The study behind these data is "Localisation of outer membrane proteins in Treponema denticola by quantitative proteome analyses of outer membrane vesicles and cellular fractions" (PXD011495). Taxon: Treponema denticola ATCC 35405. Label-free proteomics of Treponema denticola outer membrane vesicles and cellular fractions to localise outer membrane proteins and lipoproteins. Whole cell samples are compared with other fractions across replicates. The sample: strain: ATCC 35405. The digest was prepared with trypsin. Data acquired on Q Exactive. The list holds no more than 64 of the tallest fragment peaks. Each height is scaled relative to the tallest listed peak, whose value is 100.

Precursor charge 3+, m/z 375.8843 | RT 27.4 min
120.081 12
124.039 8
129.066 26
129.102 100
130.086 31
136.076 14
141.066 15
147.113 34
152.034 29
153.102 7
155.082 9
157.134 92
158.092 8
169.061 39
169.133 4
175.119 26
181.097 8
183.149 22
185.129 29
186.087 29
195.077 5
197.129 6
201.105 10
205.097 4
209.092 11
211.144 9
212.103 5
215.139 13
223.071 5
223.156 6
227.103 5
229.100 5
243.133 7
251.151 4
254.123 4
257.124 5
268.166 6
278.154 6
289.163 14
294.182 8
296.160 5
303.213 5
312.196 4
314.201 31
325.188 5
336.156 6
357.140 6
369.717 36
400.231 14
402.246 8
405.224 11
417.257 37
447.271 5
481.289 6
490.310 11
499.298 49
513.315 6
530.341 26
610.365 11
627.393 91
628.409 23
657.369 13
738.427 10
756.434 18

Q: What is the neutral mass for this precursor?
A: 1124.631 Da, obtained as 3 × (m/z − 1.00728).

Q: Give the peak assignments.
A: 147.113 [y1 +K] | 303.213 [y2 +R] | 417.257 [y3 +N] | 530.341 [y4 +L] | 627.393 [y5 +P] | 314.201 [y5 2+] | 756.434 [y6 +E] | 186.087 [b2 +GQ] | 257.124 [b3 +A] | 129.102 [y1-H2O] | 130.086 [y1-NH3] | 400.231 [y3-NH3] | 513.315 [y4-NH3] | 610.365 [y5-NH3] | 738.427 [y6-H2O] | 369.717 [y6-H2O 2+] | 169.061 [b2-NH3] | 158.092 [a2] | 325.188 [internal PLN] | 481.289 [internal PLNR]

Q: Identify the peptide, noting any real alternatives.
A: {"GQAIEPLNRK": 0.99}

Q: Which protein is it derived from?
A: thymidine phosphorylase (pdp, Q73KM6), residues 15 to 24.

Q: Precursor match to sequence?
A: Calculated m/z: 375.8840; error: +0.8 ppm.